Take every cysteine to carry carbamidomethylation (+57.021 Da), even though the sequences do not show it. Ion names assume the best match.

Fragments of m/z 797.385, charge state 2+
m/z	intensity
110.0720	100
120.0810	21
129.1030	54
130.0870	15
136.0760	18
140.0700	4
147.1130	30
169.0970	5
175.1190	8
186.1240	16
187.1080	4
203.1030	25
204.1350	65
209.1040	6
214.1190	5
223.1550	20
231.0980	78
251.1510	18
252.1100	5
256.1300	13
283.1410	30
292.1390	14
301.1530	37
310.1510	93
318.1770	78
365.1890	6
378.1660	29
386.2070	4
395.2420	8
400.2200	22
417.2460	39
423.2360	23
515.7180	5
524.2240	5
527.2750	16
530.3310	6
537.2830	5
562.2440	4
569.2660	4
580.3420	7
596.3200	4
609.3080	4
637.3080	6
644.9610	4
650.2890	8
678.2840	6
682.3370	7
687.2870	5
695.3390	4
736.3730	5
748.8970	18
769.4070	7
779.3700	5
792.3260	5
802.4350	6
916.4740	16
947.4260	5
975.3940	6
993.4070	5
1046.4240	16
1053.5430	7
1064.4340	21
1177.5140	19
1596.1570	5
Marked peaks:
147.1130 → y1
204.1350 → y2
318.1770 → y3
417.2460 → y4
530.3310 → y5
802.4350 → y8
916.4740 → y9
1053.5430 → y10
527.2750 → y10²⁺
682.3370 → y12²⁺
231.0980 → b2
378.1660 → b3
678.2840 → b5
792.3260 → b6
993.4070 → b8
1064.4340 → b9
1177.5140 → b10
129.1030 → y1-H2O
130.0870 → y1-NH3
186.1240 → y2-H2O
187.1080 → y2-NH3
301.1530 → y3-NH3
400.2200 → y4-NH3
975.3940 → b8-H2O
1046.4240 → b9-H2O
203.1030 → a2
650.2890 → a5
214.1190 → internal VN
252.1100 → internal HN
562.2440 → internal FYHN
110.0720 → Imm-H
120.0810 → Imm-F
136.0760 → Imm-Y
Top candidate: TEFYHNNSAIVNGK
Confidence in the match: 99%
Modifications: none
Formula: C70H104N20O23
Calculated monoisotopic mass: 1592.7583 Da
Bonds covered: 11 of 13
From protein: Benzoate 4-monooxygenase cytochrome P450 (NCU06327, V5IQ66)
Protein's organism: Neurospora crassa
Precursor neutral mass: 1592.755 Da

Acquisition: Sampled organism(s): Neurospora crassa. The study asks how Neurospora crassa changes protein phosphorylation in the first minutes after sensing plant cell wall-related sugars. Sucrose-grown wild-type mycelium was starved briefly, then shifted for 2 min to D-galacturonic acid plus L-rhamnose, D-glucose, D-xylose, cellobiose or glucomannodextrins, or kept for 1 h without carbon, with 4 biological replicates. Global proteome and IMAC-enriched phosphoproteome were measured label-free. Sample details: strain: FGSC 2489; genotype: wild type; medium: Vogel's salts, pre-grown on 2% sucrose; treatment: D-galacturonic acid + L-rhamnose; dose: 1 mM each; time: 2 minute. Enzymatic digestion was performed using trypsin. MS used: Q Exactive.